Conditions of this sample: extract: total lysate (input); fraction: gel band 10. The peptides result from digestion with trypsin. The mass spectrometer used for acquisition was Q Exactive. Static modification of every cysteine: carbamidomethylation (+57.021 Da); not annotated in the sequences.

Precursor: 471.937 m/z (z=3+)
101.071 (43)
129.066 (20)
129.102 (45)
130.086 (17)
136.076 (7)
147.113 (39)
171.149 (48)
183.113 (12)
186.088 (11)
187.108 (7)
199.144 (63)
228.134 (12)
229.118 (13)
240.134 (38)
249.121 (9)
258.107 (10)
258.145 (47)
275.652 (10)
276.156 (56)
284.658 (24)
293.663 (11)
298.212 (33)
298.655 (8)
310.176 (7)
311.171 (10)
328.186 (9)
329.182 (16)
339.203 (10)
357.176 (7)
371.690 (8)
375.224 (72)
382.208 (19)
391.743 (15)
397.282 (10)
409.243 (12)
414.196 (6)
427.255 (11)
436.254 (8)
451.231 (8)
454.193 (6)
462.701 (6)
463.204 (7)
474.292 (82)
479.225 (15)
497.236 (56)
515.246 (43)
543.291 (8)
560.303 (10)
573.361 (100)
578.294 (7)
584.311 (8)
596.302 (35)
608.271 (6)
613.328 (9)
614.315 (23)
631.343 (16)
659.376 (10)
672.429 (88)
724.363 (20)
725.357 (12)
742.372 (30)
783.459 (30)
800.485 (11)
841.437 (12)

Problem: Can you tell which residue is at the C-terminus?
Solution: Residue: lysine (K).

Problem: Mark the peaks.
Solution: immonium Q (101.07), y1-H2O+ (129.10), y1-NH3+ (130.09), y1+ (147.11), VV-CO internal (171.15), VV internal (199.14), VQ internal (228.13), VE internal (229.12), b2-H2O+ (240.13), b5-H2O++ (249.12), AAD internal (258.11), b2+ (258.15), y2+ (276.16), VVV internal (298.21), b6-H2O++ (298.66), VVE-H2O internal (310.18), b3-H2O+ (311.17), VVE internal (328.19), b3+ (329.18), AADV internal (357.18), b7++ (371.69), y3+ (375.22), b4-H2O+ (382.21), y7-H2O++ (391.74), VVVV internal (397.28), ADVQ internal (414.20), VVVE internal (427.26), y4+ (474.29), b5-H2O+ (497.24), b5+ (515.25), y5+ (573.36), b6-H2O+ (596.30), b6+ (614.32), y6+ (672.43), b7-H2O+ (724.36), b7+ (742.37), y7-NH3+ (783.46), y7+ (800.49), b8+ (841.44)

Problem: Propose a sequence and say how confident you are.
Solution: EKAADVQVVVVEK
Confidence: 0.99

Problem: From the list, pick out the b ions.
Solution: b2, b3, b5, b6, b7 and b8.

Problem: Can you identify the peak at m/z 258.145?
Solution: The ion at m/z 258.145 is b2+, corresponding to the first 2 residues (EK), charge 1+.

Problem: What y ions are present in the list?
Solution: y1, y2, y3, y4, y5, y6 and y7.